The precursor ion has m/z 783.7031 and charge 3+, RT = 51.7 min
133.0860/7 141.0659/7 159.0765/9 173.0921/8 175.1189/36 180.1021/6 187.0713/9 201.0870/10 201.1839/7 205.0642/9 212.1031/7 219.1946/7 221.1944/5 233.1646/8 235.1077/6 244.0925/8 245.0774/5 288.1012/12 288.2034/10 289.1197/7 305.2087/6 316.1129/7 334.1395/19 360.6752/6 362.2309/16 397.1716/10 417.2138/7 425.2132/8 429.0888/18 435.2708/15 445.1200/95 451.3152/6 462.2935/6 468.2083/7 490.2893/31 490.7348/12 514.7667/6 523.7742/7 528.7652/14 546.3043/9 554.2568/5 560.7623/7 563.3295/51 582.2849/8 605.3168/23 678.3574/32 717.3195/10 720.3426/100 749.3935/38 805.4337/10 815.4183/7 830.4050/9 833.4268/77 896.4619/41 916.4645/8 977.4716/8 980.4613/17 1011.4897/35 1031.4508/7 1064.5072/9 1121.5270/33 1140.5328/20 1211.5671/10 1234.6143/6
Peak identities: b(4) 720.34 | b(5) 833.43 | y(4) 563.33 | y(7) 896.46 | y(6) 749.39 | y(1) 175.12 | y(8) 1011.49 | y(5) 678.36 | b(2) 490.29 | b(3) 605.32 | y(9) 1140.53 | int. DFA 334.14 | b(6) 980.46 | b(1) 362.23 | y(3) 435.27 | y(2) 288.20 | y(10) 1211.57 | a(5) 805.43 | int. AE 201.09 | int. AD 187.07 | y(4)-NH3 546.30 | int. M[Oxidation]G 205.06 | int. GT 159.08 | b(6)-CH4SO 916.46 | int. QN[Deamidated] 244.09 | int. TA 173.09 | b(5)-H2O 815.42 | int. GT-H2O 141.07 | int. AED 316.11 | tag ion 305.21 | a(2) 462.29 | int. ED 245.08
Best candidate: [iTRAQ8plex]-GQN[Deamidated]DLM[Oxidation]GTAEDFADQFLR
Estimated confidence: 99%
Precursor error: -1.0 ppm
Stretches of unproven order: G7-T8

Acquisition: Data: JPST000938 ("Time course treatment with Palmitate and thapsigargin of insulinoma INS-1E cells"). Source species: Rattus rattus. Recorded for this sample: material: INS-1E insulinoma cells; strain: INS-1E. Peptides were produced with trypsin as the protease. Data were collected with HCD fragmentation on LTQ Orbitrap Velos.